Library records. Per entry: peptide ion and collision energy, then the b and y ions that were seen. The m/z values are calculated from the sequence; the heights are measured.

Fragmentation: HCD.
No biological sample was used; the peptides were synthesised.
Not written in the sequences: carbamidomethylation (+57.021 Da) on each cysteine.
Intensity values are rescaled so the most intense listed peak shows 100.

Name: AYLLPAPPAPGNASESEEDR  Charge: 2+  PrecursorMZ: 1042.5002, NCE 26
235.108(10%) "b2"
348.192(33%) "b3"
461.276(7%) "b4"
558.329(2%) "b5"
629.366(6%) "b6"
726.419(2%) "b7"
728.321(100%) "y14++"
763.840(1%) "y15++"
812.366(38%) "y16++"
851.338(1%) "y7"
868.908(13%) "y17++"
894.508(2%) "b9"
925.450(1%) "y18++"
1190.492(9%) "y11"
1261.529(2%) "y12"
1358.582(6%) "y13"
1455.635(30%) "y14"
1526.672(3%) "y15"
1623.724(35%) "y16"

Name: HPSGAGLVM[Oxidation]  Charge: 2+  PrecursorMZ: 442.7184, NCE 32
166.053(100%) "y1"
235.119(33%) "b2"
265.122(21%) "y2"
322.151(1%) "b3"
450.210(2%) "b5"
507.231(15%) "b6"
620.315(38%) "b7"
719.383(15%) "b8"

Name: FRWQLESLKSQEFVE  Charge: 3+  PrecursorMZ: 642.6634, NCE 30
148.060(100%) "y1"
247.129(42%) "y2"
304.177(9%) "b2"
309.661(1%) "b4++"
366.203(2%) "b5++"
394.197(2%) "y3"
430.724(4%) "b6++"
474.240(3%) "b7++"
490.256(4%) "b3"
594.830(2%) "b9++"
598.296(3%) "y10++"
618.315(21%) "b4"
638.346(5%) "b10++"
702.375(17%) "b11++"
731.399(20%) "b5"
766.896(65%) "b12++"
840.431(34%) "b13++"
860.441(30%) "b6"
866.425(2%) "y7"
889.965(7%) "b14++"
947.473(13%) "b7"
1060.557(43%) "b8"
1188.652(9%) "b9"